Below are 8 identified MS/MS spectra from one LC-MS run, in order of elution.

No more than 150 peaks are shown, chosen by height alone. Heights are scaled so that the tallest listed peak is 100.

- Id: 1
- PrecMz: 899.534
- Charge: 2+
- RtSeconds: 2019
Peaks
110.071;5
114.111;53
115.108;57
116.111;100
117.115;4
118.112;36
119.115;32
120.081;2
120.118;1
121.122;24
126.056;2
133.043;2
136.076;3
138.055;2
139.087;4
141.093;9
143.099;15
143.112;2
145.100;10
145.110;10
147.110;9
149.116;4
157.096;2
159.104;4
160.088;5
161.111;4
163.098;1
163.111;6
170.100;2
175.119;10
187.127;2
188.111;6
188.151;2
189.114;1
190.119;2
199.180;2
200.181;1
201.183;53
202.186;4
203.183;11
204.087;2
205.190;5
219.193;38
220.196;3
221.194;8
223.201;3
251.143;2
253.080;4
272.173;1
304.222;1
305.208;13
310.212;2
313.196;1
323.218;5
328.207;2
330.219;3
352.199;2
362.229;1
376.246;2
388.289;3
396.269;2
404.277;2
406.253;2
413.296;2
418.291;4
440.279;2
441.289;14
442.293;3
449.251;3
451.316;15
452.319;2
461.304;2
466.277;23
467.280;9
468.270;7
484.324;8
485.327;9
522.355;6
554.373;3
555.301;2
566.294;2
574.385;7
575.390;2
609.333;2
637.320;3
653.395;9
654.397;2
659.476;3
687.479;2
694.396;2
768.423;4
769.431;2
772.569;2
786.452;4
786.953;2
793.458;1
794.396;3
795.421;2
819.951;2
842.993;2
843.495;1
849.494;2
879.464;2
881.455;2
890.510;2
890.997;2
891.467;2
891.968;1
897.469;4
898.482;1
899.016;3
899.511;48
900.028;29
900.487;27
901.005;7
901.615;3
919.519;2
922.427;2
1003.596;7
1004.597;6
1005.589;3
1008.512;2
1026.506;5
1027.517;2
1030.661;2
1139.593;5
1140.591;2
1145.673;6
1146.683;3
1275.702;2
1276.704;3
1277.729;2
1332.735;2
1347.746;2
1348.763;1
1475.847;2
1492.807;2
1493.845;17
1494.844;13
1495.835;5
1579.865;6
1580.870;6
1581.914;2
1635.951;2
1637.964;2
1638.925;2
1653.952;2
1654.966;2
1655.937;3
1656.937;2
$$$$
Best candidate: IIK(itraq8)LEEDMAK(itraq8)
Confidence: very high
Modifications: an iTRAQ 8-plex tag on K3 and an iTRAQ 8-plex tag on K10
Bond coverage: 9 of 9
Fragment assignments:
* 116.111 = reporter ion
* 115.108 = reporter ion
* 114.111 = reporter ion
* 118.112 = reporter ion
* 119.115 = reporter ion
* 121.122 = reporter ion
* 451.316 = y1
* 653.395 = y3
* 1145.673 = b7
* 522.355 = y2
* 1139.593 = y7
* 1026.506 = y6
* 786.452 = y8^2+
* 117.115 = reporter ion
* 897.469 = y5
* 768.423 = y4
* 659.476 = b3
* 1276.704 = b8
* 1146.683 = b7 M+1
* 901.615 = b5
* 786.953 = y8^2+ M+1
* 452.319 = y1 M+1
* 1347.746 = b9
* 1140.591 = y7 M+1
* 654.397 = y3 M+1
* 1008.512 = y6-18
* 772.569 = b4
* 199.180 = a2
* 1027.517 = y6 M+1
* 879.464 = y5-18
* 1030.661 = b6
* 842.993 = y9^2+
* 769.431 = y4 M+1
* 120.118 = reporter ion
* 843.495 = y9^2+ M+1

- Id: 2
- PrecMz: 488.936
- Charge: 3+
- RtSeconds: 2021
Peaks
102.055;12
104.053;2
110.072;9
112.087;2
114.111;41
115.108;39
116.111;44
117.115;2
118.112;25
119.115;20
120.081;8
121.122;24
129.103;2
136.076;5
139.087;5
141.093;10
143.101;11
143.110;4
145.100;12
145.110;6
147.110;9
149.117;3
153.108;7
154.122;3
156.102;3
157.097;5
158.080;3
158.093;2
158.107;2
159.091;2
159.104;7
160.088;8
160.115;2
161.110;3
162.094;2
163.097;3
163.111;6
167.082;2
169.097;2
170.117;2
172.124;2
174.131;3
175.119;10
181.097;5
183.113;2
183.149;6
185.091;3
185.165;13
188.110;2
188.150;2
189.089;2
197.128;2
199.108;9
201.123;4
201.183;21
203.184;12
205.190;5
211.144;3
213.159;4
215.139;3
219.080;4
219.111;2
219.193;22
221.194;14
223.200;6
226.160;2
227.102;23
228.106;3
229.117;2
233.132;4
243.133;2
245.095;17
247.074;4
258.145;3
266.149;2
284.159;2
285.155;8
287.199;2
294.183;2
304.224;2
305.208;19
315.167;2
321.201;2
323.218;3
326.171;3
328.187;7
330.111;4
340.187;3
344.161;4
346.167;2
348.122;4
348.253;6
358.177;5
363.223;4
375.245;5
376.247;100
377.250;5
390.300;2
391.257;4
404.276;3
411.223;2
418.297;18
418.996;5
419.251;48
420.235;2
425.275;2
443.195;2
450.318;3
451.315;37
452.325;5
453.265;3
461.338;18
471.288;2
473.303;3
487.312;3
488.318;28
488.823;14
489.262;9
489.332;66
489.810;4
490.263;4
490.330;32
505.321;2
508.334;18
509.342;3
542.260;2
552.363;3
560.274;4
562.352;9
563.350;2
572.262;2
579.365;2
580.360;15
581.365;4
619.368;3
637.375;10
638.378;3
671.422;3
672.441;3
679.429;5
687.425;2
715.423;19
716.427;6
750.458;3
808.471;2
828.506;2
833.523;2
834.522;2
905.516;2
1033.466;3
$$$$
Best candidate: LVDMTPEVEK(itraq8)
Confidence: high
Modifications: an iTRAQ 8-plex tag on K10
Bond coverage: 7 of 9
Fragment assignments:
* 116.111 = reporter ion
* 114.111 = reporter ion
* 115.108 = reporter ion
* 451.315 = y1
* 118.112 = reporter ion
* 121.122 = reporter ion
* 119.115 = reporter ion
* 580.360 = y2
* 185.165 = a2
* 102.055 = Imm-E
* 562.352 = y2-18
* 328.187 = b3
* 679.429 = y3
* 213.159 = b2
* 560.274 = b5
* 581.365 = y2 M+1
* 453.265 = y5^2+
* 542.260 = b5-18
* 563.350 = y2-18 M+1
* 117.115 = reporter ion
* 226.160 = y1^2+
* 104.053 = Imm-M
* 905.516 = y5
* 808.471 = y4

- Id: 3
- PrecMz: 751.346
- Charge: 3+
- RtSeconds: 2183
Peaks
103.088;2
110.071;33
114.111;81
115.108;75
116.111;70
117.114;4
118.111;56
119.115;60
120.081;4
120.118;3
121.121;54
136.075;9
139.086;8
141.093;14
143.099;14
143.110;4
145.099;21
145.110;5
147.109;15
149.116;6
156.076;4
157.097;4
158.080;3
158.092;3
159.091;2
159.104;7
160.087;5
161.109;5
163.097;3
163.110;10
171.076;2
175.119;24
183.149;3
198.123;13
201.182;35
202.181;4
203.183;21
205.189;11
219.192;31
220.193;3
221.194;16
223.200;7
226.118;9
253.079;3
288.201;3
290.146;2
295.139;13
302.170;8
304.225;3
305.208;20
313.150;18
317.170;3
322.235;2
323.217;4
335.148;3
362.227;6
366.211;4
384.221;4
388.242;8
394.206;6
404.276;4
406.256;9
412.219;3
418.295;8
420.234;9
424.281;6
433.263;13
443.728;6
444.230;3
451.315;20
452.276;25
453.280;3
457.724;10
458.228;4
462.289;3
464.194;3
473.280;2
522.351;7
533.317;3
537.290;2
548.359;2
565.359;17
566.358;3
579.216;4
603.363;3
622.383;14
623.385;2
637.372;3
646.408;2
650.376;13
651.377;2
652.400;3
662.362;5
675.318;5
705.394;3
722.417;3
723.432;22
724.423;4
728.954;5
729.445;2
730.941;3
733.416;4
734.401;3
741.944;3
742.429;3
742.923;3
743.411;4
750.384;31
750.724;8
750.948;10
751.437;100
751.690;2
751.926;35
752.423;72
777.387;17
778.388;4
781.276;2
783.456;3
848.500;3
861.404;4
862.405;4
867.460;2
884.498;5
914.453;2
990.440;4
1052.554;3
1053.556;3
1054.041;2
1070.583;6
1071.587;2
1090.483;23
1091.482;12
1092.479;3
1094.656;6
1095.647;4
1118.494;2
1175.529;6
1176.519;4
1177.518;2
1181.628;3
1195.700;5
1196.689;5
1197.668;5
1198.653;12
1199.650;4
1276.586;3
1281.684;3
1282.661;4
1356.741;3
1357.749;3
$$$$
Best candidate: (itraq8)-DLEDHYGQEWTFHDR
Confidence: high
Modifications: an iTRAQ 8-plex tag on the N-terminus
Bond coverage: 12 of 14
Fragment assignments:
* 114.111 = reporter ion
* 115.108 = reporter ion
* 116.111 = reporter ion
* 119.115 = reporter ion
* 118.111 = reporter ion
* 121.121 = reporter ion
* 110.071 = Imm-H
* 175.119 = y1
* 777.387 = b4
* 457.724 = b5^2+
* 136.075 = Imm-Y
* 420.234 = b1
* 1175.529 = y9
* 662.362 = b3
* 675.318 = y5
* 861.404 = y6
* 778.388 = b4 M+1
* 990.440 = y7
* 862.405 = y6 M+1
* 117.114 = reporter ion
* 458.228 = b5^2+ M+1
* 120.118 = reporter ion
* 533.317 = b2
* 158.092 = y1-17
* 1118.494 = y8
* 290.146 = y2
* 159.091 = Imm-W
* 914.453 = b5

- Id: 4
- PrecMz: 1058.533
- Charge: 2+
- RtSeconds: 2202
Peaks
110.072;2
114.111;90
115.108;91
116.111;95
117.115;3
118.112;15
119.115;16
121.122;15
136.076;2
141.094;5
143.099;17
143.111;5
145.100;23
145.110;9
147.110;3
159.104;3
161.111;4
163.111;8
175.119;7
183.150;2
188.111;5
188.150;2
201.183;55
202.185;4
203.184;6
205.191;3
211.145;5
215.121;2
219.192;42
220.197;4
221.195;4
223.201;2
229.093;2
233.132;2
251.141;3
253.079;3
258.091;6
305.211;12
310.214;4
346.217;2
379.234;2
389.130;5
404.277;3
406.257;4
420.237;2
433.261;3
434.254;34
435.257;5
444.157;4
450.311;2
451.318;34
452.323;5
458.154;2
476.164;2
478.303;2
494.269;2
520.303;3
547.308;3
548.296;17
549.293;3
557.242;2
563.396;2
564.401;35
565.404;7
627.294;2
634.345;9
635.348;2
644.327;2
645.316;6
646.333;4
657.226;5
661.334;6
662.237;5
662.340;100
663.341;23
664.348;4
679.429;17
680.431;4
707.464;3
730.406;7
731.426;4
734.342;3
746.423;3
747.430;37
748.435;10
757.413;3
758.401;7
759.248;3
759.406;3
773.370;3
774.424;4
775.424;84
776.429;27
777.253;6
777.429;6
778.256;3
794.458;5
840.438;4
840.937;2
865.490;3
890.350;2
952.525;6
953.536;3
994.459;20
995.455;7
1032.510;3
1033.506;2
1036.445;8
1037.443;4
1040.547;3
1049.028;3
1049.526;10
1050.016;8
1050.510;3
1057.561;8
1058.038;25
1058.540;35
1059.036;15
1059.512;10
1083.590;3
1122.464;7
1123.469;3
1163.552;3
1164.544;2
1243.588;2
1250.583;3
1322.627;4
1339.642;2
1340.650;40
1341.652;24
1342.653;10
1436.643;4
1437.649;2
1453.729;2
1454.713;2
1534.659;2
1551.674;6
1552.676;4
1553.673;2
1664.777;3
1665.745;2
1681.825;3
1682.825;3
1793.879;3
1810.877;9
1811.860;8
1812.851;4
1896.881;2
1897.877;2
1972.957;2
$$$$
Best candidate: (itraq8)-ENNIPC(cam)MSADDLK(itraq8) at M+1
Confidence: very high
Modifications: an iTRAQ 8-plex tag on the N-terminus, carbamidomethylation on C6 and an iTRAQ 8-plex tag on K13
Bond coverage: 12 of 12
Fragment assignments:
* 662.340 = b3
* 116.111 = reporter ion
* 115.108 = reporter ion
* 114.111 = reporter ion
* 775.424 = b4
* 1340.650 = y9
* 747.430 = a4
* 1058.540 = precursor^2+ M+1
* 564.401 = y2
* 451.318 = y1
* 434.254 = b1
* 776.429 = b4 M+1
* 1058.038 = precursor^2+
* 1341.652 = y9 M+1
* 663.341 = b3 M+1
* 679.429 = y3
* 548.296 = b2
* 119.115 = reporter ion
* 121.122 = reporter ion
* 118.112 = reporter ion
* 1059.036 = precursor^2+ M+2
* 305.211 = cleaved tag
* 748.435 = a4 M+1
* 1342.653 = y9 M+2
* 1049.526 = precursor-17^2+
* 634.345 = a3
* 565.404 = y2 M+1
* 758.401 = b4-17
* 1551.674 = b11
* 258.091 = internal-PC(cam)
* 952.525 = y6
* 645.316 = b3-17
* 777.429 = b4 M+2
* 452.323 = y1 M+1
* 211.145 = internal-IP
* 794.458 = y4
* 389.130 = internal-PC(cam)M
* 435.257 = b1 M+1
* 1552.676 = b11 M+1
* 664.348 = b3 M+2
* 680.431 = y3 M+1
* 406.257 = a1
* 1322.627 = y9-18
* 1436.643 = b10
* 757.413 = b4-18
* 1032.510 = b6
* 117.115 = reporter ion
* 1681.825 = y12
* 1049.028 = precursor-18^2+
* 1682.825 = y12 M+1
* 759.406 = b4-17 M+1
* 1163.552 = b7
* 953.536 = y6 M+1
* 1664.777 = b12
* 1250.583 = b8
* 520.303 = a2
* 865.490 = y5
* 476.164 = internal-PC(cam)MS
* 183.150 = internal-IP-28
* 635.348 = a3 M+1
* 1033.506 = b6 M+1
* 1453.729 = y10
* 644.327 = b3-18
* 1534.659 = b11-17
* 1553.673 = b11 M+2
* 1243.588 = y8
* 229.093 = internal-NN
* 1437.649 = b10 M+1

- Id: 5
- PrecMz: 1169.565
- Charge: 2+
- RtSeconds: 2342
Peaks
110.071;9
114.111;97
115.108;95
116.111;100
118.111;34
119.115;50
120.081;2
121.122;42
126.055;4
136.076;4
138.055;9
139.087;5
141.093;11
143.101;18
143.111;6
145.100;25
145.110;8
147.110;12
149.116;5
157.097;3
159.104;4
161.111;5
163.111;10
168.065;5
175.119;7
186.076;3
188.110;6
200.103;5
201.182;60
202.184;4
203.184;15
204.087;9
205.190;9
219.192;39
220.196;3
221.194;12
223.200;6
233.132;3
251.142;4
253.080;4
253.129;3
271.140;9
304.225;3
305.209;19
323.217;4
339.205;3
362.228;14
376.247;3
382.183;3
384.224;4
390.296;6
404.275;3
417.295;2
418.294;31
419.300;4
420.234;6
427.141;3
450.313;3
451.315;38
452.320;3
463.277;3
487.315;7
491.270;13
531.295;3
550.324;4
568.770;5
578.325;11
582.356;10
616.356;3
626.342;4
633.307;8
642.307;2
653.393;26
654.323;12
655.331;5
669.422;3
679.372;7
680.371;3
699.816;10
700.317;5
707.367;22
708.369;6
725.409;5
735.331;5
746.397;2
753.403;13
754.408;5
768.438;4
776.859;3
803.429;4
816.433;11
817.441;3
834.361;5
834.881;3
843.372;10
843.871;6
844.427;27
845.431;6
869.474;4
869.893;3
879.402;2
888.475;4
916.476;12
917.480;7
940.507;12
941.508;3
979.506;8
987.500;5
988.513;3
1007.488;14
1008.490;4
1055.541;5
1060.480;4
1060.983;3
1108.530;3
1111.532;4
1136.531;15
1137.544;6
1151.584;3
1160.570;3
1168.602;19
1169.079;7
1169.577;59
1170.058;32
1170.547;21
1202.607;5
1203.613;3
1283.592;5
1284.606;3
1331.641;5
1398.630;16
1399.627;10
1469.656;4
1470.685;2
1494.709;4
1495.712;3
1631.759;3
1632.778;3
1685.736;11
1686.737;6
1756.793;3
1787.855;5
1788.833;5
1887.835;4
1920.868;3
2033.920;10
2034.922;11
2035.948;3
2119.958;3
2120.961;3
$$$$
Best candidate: (itraq8)-LC(cam)EHYEFDATDAMK(itraq8)
Confidence: very high
Modifications: an iTRAQ 8-plex tag on the N-terminus, carbamidomethylation on C2 and an iTRAQ 8-plex tag on K14
Bond coverage: 12 of 13
Fragment assignments:
* 116.111 = reporter ion
* 114.111 = reporter ion
* 115.108 = reporter ion
* 119.115 = reporter ion
* 121.122 = reporter ion
* 451.315 = y1
* 118.111 = reporter ion
* 418.294 = b1
* 844.427 = b4
* 653.393 = y3
* 707.367 = b3
* 305.209 = cleaved tag
* 1398.630 = b8
* 1136.531 = b6
* 1007.488 = b5
* 940.507 = y6
* 816.433 = a4
* 1685.736 = b11
* 578.325 = b2
* 699.816 = b8^2+
* 582.356 = y2
* 1399.627 = b8 M+1
* 843.372 = b11^2+
* 110.071 = Imm-H
* 633.307 = b7-18^2+
* 679.372 = a3
* 1686.737 = b11 M+1
* 390.296 = a1
* 845.431 = b4 M+1
* 708.369 = b3 M+1
* 1137.544 = b6 M+1
* 843.871 = b11^2+ M+1
* 834.361 = b11-18^2+
* 700.317 = b8^2+ M+1
* 735.331 = b9^2+
* 1331.641 = y9
* 1055.541 = y7
* 1202.607 = y8
* 1283.592 = b7
* 136.076 = Imm-Y
* 1469.656 = b9
* 1494.709 = y10
* 550.324 = a2
* 1008.490 = b5 M+1
* 869.474 = y5
* 1887.835 = b13
* 419.300 = b1 M+1
* 1284.606 = b7 M+1
* 1756.793 = b12
* 817.441 = a4 M+1
* 1160.570 = precursor-18^2+
* 452.320 = y1 M+1
* 941.508 = y6 M+1
* 427.141 = internal-C(cam)EH
* 1495.712 = y10 M+1
* 1631.759 = y11
* 680.371 = a3 M+1
* 869.893 = b12-18^2+
* 1203.613 = y8 M+1
* 776.859 = b10-18^2+
* 1108.530 = a6
* 642.307 = b7^2+

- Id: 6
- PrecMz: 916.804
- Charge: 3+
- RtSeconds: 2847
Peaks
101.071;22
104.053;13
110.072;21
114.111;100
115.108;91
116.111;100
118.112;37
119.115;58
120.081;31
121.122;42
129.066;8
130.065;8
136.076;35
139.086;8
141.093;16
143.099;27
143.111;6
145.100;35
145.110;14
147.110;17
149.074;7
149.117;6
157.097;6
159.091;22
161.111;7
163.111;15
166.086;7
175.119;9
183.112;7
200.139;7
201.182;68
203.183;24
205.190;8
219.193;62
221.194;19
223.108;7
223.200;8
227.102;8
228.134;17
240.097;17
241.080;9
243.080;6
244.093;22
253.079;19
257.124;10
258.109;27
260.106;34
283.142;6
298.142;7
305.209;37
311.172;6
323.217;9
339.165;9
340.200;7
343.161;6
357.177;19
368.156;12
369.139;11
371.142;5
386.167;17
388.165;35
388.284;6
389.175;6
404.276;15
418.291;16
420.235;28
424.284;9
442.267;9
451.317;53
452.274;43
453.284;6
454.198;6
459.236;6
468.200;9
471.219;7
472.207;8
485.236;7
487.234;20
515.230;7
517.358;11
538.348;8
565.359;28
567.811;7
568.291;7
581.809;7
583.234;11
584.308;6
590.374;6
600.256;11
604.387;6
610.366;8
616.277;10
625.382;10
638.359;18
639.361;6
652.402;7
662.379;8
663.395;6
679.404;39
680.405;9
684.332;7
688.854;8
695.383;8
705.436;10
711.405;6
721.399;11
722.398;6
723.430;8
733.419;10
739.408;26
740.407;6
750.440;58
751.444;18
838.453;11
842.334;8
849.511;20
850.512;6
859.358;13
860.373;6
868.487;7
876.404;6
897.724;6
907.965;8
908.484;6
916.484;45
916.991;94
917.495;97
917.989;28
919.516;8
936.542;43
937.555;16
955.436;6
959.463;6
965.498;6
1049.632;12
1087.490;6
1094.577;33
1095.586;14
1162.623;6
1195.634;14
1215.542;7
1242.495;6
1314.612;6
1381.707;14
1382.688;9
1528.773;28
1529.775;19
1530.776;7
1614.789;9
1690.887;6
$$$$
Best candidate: MQQVENELDQVQEQLSVANNK(itraq8)
Confidence: very high
Modifications: an iTRAQ 8-plex tag on K21
Bond coverage: 14 of 20
Fragment assignments:
* 114.111 = reporter ion
* 116.111 = reporter ion
* 115.108 = reporter ion
* 119.115 = reporter ion
* 750.440 = y4
* 451.317 = y1
* 936.542 = y6
* 121.122 = reporter ion
* 679.404 = y3
* 118.112 = reporter ion
* 388.165 = b3
* 260.106 = b2
* 565.359 = y2
* 101.071 = Imm-Q
* 487.234 = b4
* 849.511 = y5
* 357.177 = internal-QVE
* 751.444 = y4 M+1
* 386.167 = internal-QEQ
* 104.053 = Imm-M
* 859.358 = b7
* 368.156 = internal-QEQ-18
* 1049.632 = y7
* 733.419 = y4-17
* 616.277 = b5
* 680.405 = y3 M+1
* 339.165 = internal-QVE-18
* 662.379 = y3-17
* 472.207 = internal-VENE
* 919.516 = y6-17
* 842.334 = b7-17
* 471.219 = internal-QVEN
* 1215.542 = b10
* 485.236 = internal-QQVE
* 243.080 = b2-17
* 1314.612 = b11
* 459.236 = a4
* 343.161 = internal-VEN
* 850.512 = y5 M+1
* 371.142 = b3-17

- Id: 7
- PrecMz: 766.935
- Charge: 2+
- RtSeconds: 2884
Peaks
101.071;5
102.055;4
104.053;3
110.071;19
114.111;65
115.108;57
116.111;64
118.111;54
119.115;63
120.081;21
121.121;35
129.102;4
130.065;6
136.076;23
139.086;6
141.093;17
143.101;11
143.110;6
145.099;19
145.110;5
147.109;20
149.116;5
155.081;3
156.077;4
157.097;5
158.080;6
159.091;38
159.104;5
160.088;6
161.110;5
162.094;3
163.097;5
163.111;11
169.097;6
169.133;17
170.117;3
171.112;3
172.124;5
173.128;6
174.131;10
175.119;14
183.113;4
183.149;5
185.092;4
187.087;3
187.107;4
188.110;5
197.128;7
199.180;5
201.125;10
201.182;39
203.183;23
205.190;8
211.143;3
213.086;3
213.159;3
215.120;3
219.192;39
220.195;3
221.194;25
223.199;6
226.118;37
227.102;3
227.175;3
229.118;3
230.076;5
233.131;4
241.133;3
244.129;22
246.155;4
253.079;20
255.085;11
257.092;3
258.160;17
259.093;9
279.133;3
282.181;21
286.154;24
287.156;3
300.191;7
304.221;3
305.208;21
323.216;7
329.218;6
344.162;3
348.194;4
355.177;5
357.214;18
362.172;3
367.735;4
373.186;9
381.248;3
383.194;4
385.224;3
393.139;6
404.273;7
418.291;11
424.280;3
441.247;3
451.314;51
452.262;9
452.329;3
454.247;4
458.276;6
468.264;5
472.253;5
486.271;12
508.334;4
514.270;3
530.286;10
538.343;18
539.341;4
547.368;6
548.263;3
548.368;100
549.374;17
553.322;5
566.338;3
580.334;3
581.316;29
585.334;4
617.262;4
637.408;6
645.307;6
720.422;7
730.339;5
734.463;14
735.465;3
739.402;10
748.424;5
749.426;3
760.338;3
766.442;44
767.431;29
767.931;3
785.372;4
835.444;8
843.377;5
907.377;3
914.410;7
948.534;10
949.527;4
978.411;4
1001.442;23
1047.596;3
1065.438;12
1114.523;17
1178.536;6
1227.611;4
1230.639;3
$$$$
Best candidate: LSVWVLDGDPK(itraq8)
Confidence: very high
Modifications: an iTRAQ 8-plex tag on K11
Bond coverage: 8 of 10
Fragment assignments:
* 548.368 = y2
* 114.111 = reporter ion
* 116.111 = reporter ion
* 119.115 = reporter ion
* 115.108 = reporter ion
* 118.111 = reporter ion
* 451.314 = y1
* 159.091 = Imm-W
* 121.121 = reporter ion
* 282.181 = b3-18
* 549.374 = y2 M+1
* 486.271 = b4
* 201.125 = b2
* 948.534 = y6
* 373.186 = internal-SVW
* 835.444 = y5
* 300.191 = b3
* 720.422 = y4
* 173.128 = a2
* 458.276 = a4
* 472.253 = internal-SVWV
* 468.264 = b4-18
* 355.177 = internal-SVW-18
* 585.334 = b5
* 183.113 = b2-18
* 385.224 = internal-VWV
* 1047.596 = y7

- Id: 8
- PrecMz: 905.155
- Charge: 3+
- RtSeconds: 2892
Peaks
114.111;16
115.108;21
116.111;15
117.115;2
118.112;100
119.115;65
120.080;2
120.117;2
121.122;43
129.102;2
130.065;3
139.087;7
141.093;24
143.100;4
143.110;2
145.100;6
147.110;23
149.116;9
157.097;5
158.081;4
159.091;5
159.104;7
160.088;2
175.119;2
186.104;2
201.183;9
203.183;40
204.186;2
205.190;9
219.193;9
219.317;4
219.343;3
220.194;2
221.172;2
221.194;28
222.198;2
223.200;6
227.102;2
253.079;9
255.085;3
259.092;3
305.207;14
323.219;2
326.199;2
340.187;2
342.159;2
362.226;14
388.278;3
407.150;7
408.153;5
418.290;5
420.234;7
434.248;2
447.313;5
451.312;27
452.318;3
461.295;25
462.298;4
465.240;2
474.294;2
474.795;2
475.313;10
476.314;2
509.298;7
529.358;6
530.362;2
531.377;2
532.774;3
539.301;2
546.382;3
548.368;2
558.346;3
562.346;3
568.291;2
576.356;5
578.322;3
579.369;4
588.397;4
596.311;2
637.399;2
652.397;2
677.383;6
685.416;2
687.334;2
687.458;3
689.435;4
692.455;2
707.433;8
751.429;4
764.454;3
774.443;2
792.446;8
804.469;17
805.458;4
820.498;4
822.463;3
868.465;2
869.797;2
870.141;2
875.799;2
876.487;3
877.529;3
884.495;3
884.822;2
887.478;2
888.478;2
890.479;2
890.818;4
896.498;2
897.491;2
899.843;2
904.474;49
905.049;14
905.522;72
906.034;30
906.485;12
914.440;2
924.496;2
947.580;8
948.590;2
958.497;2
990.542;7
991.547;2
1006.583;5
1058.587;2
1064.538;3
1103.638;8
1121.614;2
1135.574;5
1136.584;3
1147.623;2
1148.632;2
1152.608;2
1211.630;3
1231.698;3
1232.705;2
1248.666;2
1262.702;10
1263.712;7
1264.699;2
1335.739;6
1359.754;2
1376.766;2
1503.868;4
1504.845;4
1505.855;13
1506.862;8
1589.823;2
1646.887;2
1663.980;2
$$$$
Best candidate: (itraq8)-C(cam)IVSGWGALTEGGSSPSALQK(itraq8)
Confidence: high
Modifications: an iTRAQ 8-plex tag on the N-terminus, carbamidomethylation on C1 and an iTRAQ 8-plex tag on K21
Bond coverage: 10 of 20
Fragment assignments:
* 118.112 = reporter ion
* 119.115 = reporter ion
* 121.122 = reporter ion
* 451.312 = y1
* 115.108 = reporter ion
* 114.111 = reporter ion
* 116.111 = reporter ion
* 1103.638 = y8-18
* 947.580 = y6
* 509.298 = y7-17^2+
* 677.383 = b3
* 159.091 = Imm-W
* 1135.574 = b8
* 579.369 = y2
* 562.346 = y2-17
* 1064.538 = b7
* 452.318 = y1 M+1
* 1136.584 = b8 M+1
* 578.322 = b2
* 1248.666 = b9
* 692.455 = y3
* 120.117 = reporter ion
* 465.240 = b1
* 474.294 = y6^2+
* 474.795 = y6^2+ M+1
* 948.590 = y6 M+1
* 117.115 = reporter ion

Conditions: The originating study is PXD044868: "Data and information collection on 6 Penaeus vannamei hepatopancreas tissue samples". Sample source (organism): Penaeus vannamei. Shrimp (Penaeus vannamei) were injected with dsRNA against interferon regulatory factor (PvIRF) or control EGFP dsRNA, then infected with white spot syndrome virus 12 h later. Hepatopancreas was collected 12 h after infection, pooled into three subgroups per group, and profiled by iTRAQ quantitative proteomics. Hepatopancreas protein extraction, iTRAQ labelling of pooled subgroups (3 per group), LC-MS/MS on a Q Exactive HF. Experimental condition: material: hepatopancreas; treatment: white spot syndrome virus infection; time: 12 h post infection. Protease: trypsin. Instrument for these spectra: Q Exactive HF.